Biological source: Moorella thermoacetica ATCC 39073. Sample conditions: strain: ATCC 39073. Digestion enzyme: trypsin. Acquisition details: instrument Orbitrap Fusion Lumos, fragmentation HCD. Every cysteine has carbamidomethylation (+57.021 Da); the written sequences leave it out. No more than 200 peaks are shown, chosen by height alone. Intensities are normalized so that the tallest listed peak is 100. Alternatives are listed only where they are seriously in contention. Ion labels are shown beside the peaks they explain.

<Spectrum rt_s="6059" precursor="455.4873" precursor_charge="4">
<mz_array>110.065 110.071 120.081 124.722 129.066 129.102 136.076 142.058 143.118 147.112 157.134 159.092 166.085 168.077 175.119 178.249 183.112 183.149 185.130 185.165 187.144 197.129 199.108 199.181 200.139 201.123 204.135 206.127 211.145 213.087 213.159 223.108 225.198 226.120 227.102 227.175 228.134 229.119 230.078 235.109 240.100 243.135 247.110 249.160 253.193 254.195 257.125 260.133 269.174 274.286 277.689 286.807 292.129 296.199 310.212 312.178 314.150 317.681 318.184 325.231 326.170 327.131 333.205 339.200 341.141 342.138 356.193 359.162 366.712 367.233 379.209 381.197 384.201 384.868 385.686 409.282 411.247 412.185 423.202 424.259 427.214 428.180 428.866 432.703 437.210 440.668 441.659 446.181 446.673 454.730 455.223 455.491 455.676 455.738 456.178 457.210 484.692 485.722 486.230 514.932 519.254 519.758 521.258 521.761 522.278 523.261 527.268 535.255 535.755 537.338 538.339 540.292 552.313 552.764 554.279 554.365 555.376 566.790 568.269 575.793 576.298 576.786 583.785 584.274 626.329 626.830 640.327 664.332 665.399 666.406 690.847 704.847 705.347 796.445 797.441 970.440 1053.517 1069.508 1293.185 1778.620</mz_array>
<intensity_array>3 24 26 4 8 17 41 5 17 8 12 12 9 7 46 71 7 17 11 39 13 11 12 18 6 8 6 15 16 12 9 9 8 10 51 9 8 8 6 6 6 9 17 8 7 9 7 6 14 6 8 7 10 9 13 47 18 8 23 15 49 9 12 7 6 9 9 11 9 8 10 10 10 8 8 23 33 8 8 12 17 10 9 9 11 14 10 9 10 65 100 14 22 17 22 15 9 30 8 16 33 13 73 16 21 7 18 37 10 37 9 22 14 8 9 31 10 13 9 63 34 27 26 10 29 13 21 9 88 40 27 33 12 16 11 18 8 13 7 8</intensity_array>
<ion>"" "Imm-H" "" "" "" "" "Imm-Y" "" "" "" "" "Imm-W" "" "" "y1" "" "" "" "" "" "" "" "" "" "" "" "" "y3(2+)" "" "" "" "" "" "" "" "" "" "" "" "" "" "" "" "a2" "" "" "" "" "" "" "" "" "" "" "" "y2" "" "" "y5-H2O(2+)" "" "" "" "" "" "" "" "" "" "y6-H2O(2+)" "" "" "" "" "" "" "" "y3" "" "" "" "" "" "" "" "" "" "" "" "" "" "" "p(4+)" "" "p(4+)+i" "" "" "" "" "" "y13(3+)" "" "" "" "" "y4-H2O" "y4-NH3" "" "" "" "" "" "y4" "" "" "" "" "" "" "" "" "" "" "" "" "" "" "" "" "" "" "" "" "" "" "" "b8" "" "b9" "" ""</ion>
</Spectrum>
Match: YIGWILEGVPLEVHR and a calcium ion in place of two protons (+37.947 Da), position not fixed by the fragments
Match confidence: 90%